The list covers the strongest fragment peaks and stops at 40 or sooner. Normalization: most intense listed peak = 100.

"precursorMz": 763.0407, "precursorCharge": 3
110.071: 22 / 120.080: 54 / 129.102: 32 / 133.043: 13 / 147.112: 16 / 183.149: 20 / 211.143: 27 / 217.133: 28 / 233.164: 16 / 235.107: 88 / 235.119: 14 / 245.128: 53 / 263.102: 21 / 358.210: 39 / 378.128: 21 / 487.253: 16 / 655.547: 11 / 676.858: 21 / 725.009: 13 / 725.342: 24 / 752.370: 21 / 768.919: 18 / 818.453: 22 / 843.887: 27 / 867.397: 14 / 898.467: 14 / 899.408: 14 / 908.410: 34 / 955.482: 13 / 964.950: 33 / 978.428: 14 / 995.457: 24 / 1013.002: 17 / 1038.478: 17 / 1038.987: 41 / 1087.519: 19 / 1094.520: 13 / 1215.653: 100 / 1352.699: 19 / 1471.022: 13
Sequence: DFDNC[+57.0215]VAIHPTSAEELVTLR
ID confidence: 90%
PTMs: carbamidomethylation on C5 | Elemental formula: C98H155N27O34S | Monoisotopic mass: 2286.0950 Da | Error: +2.3 ppm | Protein: Glutathione reductase (LOC116289952, A0A6P8HCF5) | Position in protein: 448-467 | Neutral mass: 2286.100 Da | Order not fixed by the main ion series: D1-F2, A7-I8, P10-R20
Peak identities:
1215.653,y11
235.107,a2
120.080,imm. F
110.071,imm. H
818.453,y15^2+
263.102,b2
676.858,y12^2+
378.128,b3
1352.699,y12
768.919,y14^2+
1013.002,y18^2+
235.119,int. HP
898.467,y16^2+
955.482,y17^2+
133.043,imm. C(cam)
Further peaks fit a co-eluting peptide: LPFIEYEGDKVQDANFC[+57.0215]IK [z=3] - y1 147.112, b2 211.143, b3 358.210, y6 752.370, y7 867.397, y8 995.457, y9 1094.520

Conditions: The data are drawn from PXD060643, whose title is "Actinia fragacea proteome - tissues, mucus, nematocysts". Sample species: Actinia fragacea. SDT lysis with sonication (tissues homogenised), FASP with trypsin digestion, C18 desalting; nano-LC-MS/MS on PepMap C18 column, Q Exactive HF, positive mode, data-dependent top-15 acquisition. Conditions of this sample: extract: SDT buffer protein extract, trypsin digest. Peptides were generated by digestion with trypsin. Mass spectrometer: Q Exactive HF.